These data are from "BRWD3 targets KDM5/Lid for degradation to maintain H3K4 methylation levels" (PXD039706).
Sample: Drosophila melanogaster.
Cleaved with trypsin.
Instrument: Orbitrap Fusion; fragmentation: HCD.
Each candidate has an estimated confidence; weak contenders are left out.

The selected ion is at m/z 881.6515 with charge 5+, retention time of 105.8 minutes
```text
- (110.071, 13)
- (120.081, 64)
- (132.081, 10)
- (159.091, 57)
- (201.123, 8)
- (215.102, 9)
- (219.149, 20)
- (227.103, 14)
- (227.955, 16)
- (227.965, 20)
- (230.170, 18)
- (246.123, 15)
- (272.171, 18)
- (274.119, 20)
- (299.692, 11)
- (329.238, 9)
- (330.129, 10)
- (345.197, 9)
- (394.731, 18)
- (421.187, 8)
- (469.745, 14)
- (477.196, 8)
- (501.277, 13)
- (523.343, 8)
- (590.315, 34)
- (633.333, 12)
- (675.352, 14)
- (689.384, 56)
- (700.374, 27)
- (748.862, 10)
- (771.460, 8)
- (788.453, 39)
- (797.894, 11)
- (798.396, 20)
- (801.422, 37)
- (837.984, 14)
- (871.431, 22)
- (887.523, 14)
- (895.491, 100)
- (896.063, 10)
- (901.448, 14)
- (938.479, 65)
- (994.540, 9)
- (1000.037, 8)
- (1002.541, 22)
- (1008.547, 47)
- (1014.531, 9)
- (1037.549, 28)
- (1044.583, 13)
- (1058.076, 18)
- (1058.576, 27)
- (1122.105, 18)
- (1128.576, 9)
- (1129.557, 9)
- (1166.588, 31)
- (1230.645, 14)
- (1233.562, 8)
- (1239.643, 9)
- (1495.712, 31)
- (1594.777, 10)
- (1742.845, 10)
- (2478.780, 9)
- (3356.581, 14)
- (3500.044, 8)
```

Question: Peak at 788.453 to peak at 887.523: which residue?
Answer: The peaks are 99.070 apart, matching valine (V) with residue mass 99.068.

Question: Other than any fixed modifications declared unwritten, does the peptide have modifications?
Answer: Yes, namely a TMT 6/10/11-plex tag on the N-terminus, carbamidomethylation on C3 and a TMT 6/10/11-plex tag on K10.

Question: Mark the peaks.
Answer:
272.171,y2
501.277,y4
700.374,y6
801.422,y7
938.479,y8
469.745,y8++
1037.549,y9
1166.588,y10
633.333,y11++
1495.712,y13
1594.777,y14
797.894,y14++
871.431,y15++
329.238,b1
590.315,b3
689.384,b4
788.453,b5
887.523,b6
1002.541,b7
837.984,b11++
895.491,b12++
1008.547,b14++
1058.076,b15++
1122.105,b16++
771.460,b10-H2O++
1230.645,b18-NH3++
201.123,int(IS)
215.102,int(VD)
227.103,int(PE)
246.123,int(SW-CO)
274.119,int(SW)
330.129,int(VDD)
421.187,int(FSW)
477.196,int(FVDD)
675.352,int(SK(+229.16)DD)
110.071,H immonium
120.081,F immonium
159.091,W immonium
230.170,tag ion
798.396,y14++ isotope
1058.576,b15++ isotope

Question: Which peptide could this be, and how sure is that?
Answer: (+229.16)-VTC(+57.02)VVVDISK(+229.16)DDPEVQFSWFVDDVEVHTAQTQPR [99%]

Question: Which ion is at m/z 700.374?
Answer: Identity of m/z 700.374: y6 - the last 6 residues (AQTQPR), charge 1+.

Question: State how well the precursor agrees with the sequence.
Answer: Against the calculated m/z of 881.6503, the error is +1.4 ppm.

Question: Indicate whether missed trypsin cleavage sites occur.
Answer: 1 skipped, after K10.

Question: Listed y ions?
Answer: y2, y4, y6, y7, y8, y9, y10, y11, y13, y14 and y15.